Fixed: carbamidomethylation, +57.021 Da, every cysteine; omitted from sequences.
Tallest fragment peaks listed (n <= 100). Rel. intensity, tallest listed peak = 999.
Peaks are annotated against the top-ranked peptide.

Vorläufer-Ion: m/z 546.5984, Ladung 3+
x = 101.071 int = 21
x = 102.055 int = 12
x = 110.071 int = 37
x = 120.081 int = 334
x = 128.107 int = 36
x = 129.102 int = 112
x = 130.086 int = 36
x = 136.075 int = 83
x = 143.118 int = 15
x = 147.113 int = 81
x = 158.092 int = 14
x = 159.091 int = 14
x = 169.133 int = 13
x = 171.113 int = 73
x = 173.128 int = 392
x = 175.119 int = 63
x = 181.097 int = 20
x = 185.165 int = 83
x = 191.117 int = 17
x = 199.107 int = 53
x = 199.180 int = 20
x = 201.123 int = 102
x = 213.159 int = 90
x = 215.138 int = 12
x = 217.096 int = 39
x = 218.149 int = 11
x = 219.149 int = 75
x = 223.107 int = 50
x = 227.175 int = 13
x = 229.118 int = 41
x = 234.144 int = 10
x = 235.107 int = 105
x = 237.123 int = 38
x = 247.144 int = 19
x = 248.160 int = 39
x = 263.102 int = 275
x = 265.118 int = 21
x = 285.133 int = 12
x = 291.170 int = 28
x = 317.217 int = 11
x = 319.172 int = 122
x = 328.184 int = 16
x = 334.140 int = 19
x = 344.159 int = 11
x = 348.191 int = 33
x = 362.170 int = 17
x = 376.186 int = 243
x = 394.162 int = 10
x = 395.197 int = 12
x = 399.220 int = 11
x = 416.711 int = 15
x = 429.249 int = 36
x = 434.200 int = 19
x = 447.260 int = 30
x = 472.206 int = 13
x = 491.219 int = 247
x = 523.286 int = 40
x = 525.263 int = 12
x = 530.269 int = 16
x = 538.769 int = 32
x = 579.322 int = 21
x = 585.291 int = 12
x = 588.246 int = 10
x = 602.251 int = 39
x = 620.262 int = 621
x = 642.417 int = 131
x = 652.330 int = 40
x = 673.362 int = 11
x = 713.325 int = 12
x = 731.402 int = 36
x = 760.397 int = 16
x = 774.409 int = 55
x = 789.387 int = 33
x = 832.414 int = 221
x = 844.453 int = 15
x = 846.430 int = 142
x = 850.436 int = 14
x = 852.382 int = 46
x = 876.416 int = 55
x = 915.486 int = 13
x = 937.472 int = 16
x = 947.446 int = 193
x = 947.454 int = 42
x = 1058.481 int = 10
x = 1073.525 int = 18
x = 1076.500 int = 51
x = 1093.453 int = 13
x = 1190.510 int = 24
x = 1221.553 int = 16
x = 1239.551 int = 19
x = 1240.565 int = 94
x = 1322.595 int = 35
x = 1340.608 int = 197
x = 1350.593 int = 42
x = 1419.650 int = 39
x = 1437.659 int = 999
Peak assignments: 147.11 [y1 +K]; 248.16 [y2 +T]; 523.29 [y4 +FQ]; 652.33 [y5 +E]; 789.39 [y6 +H]; 395.20 [y6^2+]; 876.42 [y7 +S]; 947.45 [y8 +A]; 1076.50 [y9 +E]; 1239.55 [y10 +Y]; 1340.61 [y11 +T]; 1437.66 [y12 +P]; 201.12 [b2 +SL]; 399.22 [b4 +PT]; 129.10 [y1-H2O]; 130.09 [y1-NH3]; 1058.48 [y9-H2O]; 1221.55 [y10-H2O]; 1322.60 [y11-H2O]; 1419.65 [y12-H2O]; 173.13 [a2]; 344.16 [internal-PTY-H2O]; 362.17 [internal-PTY]; 394.16 [internal-TYE]; 101.07 [imm. Q]; 102.06 [imm. E]; 110.07 [imm. H]; 120.08 [imm. F]; 136.08 [imm. Y]
Sequences that fit:
- SLPTYEASHEFQTK, 0.99
Elemental formula: C73H108N18O25
Monoisotopic mass: 1636.7733 Da
Intensity explained: 42%
Backbone bonds with an ion: 11 of 13
Precursor neutral mass: 1636.773 Da

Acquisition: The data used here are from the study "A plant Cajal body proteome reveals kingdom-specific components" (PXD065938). Sampled organism(s): Nicotiana benthamiana. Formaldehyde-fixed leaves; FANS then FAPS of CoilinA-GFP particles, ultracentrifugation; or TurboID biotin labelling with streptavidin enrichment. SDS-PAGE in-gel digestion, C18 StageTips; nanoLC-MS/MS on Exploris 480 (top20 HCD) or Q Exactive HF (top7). Sample details: material: leaf nuclear fractions and isolated Cajal bodies; extract: fluorescence-activated sorted nuclei and particles, crosslink reversed; method: label-free, Orbitrap Exploris 480, top20 HCD; pooled peak list. The protease here was trypsin. Fragment peaks have been charge-reduced to 1+ wherever their charge could be determined.